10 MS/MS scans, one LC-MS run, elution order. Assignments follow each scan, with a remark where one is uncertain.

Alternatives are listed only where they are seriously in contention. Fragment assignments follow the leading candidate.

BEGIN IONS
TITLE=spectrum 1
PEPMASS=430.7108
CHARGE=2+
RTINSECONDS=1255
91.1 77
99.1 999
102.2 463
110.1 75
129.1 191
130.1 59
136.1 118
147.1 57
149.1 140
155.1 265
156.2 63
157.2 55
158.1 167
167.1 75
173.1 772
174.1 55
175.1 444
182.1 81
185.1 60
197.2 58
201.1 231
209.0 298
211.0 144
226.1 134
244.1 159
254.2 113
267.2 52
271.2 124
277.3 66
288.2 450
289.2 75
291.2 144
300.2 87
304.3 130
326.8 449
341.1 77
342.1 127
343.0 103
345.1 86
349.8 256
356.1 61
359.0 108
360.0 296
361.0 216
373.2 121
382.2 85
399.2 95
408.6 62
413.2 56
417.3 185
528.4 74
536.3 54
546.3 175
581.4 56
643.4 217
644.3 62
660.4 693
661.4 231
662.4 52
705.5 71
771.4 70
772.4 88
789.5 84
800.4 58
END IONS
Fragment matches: 175.1: y1+ +R | 288.2: y2+ +L | 417.3: y3+ +E | 546.3: y4+ +E | 660.4: y5+ +N | 789.5: y6+ +E | 201.1: b2+ +AE | 158.1: y1-NH3+ | 271.2: y2-NH3+ | 528.4: y4-H2O+ | 643.4: y5-NH3+ | 771.4: y6-H2O+ | 772.4: y6-NH3+ | 173.1: a2+ | 644.3: y5-NH3+ M+1 | 661.4: y5+ M+1
Interpretation: AENEELR (prob. 0.99)
Molecular formula: C34H57N11O15; Source protein: Flagellar attachment zone protein 1 conserved domain-containing protein (Tb07.28B13.760, Q57WE8); Organism: Trypanosoma brucei

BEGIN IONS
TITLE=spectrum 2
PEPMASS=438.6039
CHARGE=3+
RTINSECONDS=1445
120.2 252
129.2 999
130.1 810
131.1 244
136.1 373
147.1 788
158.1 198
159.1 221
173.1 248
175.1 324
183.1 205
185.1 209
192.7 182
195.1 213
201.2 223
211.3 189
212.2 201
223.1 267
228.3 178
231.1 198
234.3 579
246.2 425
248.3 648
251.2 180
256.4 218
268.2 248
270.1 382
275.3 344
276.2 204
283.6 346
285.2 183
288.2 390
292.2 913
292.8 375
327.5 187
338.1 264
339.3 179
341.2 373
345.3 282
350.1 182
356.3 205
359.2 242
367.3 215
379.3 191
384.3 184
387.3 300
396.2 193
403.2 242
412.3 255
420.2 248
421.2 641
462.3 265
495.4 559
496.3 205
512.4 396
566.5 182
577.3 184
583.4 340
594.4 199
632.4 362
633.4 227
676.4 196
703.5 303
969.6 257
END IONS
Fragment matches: 147.1: y1+ +K | 246.2: y2+ +V | 345.3: y3+ +V | 173.1: y3++ | 288.2: y5++ +TE | 632.4: y6+ +G | 703.5: y7+ +A | 396.2: y11+++ | 285.2: b2+ +KR | 384.3: b3+ +V | 192.7: b3++ | 512.4: b4+ +Q | 421.2: b8++ | 969.6: b9+ +E | 129.2: y1-H2O+ | 268.2: b2-NH3+ | 367.3: b3-NH3+ | 495.4: b4-NH3+ | 594.4: b5-NH3+ | 356.3: a3+ | 228.3: y2-H2O+ or b6+++ | 496.3: b4-NH3+ M+1
Interpretation: KRVQVAGTEVVK (prob. 0.99)
Molecular formula: C57H104N18O17; Source protein: malate dehydrogenase (Tb10.61.0980, Q387X2); Organism: Trypanosoma brucei

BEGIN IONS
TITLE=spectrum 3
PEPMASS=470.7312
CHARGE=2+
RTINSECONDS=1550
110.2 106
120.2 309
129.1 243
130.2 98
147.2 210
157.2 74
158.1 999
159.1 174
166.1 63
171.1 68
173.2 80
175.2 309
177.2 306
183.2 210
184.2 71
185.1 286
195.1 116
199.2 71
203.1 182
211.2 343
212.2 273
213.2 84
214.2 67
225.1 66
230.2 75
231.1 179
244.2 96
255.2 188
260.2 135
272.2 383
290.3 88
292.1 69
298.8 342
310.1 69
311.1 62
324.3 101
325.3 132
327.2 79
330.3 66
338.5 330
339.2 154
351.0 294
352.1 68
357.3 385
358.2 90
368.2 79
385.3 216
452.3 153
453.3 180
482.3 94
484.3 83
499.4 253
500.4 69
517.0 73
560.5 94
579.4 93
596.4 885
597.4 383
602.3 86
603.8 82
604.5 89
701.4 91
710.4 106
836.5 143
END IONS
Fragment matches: 175.2: y1+ +R | 272.2: y2+ +P | 385.3: y3+ +L | 499.4: y4+ +N | 596.4: y5+ +P | 298.8: y5++ | 710.4: y6+ +N | 231.1: b2+ +DD | 157.2: y1-H2O+ | 158.1: y1-NH3+ | 255.2: y2-NH3+ | 368.2: y3-NH3+ | 482.3: y4-NH3+ | 579.4: y5-NH3+ | 327.2: b3-H2O+ | 203.1: a2+ | 500.4: y4+ M+1 | 597.4: y5+ M+1
Interpretation: DDNPNLPR (prob. 0.98)
Molecular formula: C38H61N13O15; Source protein: Albumin (ALB, P02768); Organism: Homo sapiens

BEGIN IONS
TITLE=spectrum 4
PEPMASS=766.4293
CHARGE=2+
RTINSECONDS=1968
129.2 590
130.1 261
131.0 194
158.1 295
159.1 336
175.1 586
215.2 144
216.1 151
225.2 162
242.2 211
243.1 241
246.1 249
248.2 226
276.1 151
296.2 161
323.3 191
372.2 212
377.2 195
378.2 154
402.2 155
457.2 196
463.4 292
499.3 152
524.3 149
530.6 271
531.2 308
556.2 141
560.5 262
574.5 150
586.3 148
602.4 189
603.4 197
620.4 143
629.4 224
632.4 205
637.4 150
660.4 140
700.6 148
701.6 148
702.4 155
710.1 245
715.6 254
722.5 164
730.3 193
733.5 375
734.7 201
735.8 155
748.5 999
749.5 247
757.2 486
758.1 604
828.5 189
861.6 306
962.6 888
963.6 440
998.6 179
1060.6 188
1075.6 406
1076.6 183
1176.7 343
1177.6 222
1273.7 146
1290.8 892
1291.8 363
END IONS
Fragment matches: 175.1: y1+ +R | 246.1: y2+ +A | 402.2: y3+ +R | 530.6: y4+ +Q | 700.6: y6+ +LG | 1075.6: y9+ +EM(+15.99)V | 702.4: y12++ +KSL | 457.2: b4+ | 586.3: b5+ +E | 733.5: b6+ +M(+15.99) | 158.1: y1-NH3+ | 757.2: prec-H2O++ | 734.7: b6+ M+1 | 1076.6: y9+ M+1
Interpretation: QKSLEM(+15.99)VLGQRAR (prob. 0.70)

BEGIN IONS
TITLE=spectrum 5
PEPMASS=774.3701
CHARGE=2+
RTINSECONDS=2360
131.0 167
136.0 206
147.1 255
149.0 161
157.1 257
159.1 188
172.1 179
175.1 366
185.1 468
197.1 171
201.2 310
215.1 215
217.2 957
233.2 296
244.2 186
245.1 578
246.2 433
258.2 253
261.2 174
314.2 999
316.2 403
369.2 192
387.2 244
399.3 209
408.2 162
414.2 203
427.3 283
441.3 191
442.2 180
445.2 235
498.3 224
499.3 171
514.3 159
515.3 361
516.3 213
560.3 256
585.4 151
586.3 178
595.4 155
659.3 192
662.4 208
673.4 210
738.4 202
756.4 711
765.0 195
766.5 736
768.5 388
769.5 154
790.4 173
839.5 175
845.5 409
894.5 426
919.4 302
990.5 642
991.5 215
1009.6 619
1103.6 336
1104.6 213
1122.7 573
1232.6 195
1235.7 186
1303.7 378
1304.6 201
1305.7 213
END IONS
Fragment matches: 147.1: y1+ +K | 662.4: y5+ | 790.4: y6+ +Q | 919.4: y7+ +E | 990.5: y8+ +A | 1103.6: y9+ +L | 1232.6: y10+ +E | 1303.7: y11+ +A | 245.1: b2+ +ML | 316.2: b3+ +A | 445.2: b4+ +E | 258.2: y2-H2O+ | 387.2: y3-H2O+ | 515.3: y4-H2O+ | 427.3: b4-H2O+ | 217.2: a2+ | 991.5: y8+ M+1 | 1104.6: y9+ M+1 | 1304.6: y11+ M+1
Interpretation: MLAELAEQEQEEK (prob. 0.99)
Molecular formula: C64H106N16O26S; Source protein: Cilia- and flagella-associated protein 53 (Tb05.30H13.190, Q57VE0); Organism: Trypanosoma brucei

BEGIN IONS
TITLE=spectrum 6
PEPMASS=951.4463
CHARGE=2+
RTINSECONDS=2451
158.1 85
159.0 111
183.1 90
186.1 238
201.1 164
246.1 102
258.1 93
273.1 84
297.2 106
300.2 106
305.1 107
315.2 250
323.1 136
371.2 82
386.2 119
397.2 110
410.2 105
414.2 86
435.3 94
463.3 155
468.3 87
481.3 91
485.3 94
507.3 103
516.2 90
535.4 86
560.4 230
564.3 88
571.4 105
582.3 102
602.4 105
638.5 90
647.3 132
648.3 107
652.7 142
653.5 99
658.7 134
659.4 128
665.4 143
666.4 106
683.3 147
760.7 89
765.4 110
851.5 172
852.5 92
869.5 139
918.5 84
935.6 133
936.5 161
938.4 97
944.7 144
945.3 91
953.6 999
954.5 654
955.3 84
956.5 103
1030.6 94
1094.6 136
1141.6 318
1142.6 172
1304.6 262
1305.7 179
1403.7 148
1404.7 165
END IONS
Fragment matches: nothing assigned
Interpretation: no reliable match

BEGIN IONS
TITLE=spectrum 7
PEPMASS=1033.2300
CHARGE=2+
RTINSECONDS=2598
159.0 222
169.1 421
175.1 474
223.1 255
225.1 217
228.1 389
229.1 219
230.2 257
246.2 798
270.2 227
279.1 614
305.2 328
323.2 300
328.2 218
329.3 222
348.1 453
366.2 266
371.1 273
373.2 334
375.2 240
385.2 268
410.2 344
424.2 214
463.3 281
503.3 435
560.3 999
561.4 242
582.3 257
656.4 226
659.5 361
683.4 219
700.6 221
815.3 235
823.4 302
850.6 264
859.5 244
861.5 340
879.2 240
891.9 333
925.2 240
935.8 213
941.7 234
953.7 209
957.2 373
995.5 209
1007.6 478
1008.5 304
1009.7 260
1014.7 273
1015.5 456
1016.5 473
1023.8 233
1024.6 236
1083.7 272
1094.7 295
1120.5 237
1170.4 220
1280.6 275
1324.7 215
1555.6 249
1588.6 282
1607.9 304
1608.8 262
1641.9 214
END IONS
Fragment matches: nothing assigned
Interpretation: not identified

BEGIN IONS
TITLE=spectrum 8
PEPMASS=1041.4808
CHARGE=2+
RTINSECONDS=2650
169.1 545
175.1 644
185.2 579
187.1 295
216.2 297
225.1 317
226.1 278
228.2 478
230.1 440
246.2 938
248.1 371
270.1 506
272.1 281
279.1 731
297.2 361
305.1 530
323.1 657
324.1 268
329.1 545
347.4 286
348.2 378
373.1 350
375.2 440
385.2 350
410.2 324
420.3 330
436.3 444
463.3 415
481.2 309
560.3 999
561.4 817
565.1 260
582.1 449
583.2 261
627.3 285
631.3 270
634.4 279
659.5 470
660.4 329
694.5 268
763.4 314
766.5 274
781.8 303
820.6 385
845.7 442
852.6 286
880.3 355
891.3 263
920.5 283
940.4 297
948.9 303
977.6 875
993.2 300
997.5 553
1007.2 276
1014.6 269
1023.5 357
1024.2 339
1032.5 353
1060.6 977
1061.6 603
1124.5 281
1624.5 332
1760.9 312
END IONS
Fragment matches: nothing assigned
Interpretation: unassigned

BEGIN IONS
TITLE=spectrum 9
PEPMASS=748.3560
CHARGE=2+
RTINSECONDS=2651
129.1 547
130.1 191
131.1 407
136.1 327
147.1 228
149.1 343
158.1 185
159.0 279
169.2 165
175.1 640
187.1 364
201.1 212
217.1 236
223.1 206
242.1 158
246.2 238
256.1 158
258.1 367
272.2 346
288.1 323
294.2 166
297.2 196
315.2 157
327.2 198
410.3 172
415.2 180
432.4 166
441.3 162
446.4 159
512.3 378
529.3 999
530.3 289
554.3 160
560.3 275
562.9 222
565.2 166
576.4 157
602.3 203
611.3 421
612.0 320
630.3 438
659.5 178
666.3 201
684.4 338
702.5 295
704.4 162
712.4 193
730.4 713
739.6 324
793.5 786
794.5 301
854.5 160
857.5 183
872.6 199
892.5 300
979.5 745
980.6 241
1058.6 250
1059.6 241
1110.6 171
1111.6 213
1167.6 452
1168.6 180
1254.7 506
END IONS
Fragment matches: nothing assigned
Interpretation: unassigned

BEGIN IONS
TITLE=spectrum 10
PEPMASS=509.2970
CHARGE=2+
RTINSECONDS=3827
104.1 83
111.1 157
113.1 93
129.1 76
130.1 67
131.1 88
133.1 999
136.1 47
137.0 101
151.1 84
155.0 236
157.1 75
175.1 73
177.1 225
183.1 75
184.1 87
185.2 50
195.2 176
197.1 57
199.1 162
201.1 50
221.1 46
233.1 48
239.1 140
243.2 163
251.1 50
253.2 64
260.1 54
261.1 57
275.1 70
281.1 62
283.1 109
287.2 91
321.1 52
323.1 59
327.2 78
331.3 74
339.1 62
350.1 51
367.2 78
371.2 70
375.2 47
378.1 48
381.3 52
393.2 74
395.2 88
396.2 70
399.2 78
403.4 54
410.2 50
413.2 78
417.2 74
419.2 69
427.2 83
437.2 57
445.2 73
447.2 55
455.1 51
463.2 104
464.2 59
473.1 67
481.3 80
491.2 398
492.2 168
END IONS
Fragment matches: nothing assigned
Interpretation: no peptide assigned

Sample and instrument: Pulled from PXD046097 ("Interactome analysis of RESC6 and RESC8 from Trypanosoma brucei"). The sample was taken from Trypanosoma brucei. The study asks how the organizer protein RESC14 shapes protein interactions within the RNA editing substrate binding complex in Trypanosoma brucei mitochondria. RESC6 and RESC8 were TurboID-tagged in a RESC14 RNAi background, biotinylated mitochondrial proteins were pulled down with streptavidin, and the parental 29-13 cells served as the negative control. Cleaved with trypsin. For these measurements the instrument was Orbitrap Fusion Lumos and fragmentation was done by HCD. The fragment scans are low resolution (about ±0.5 m/z).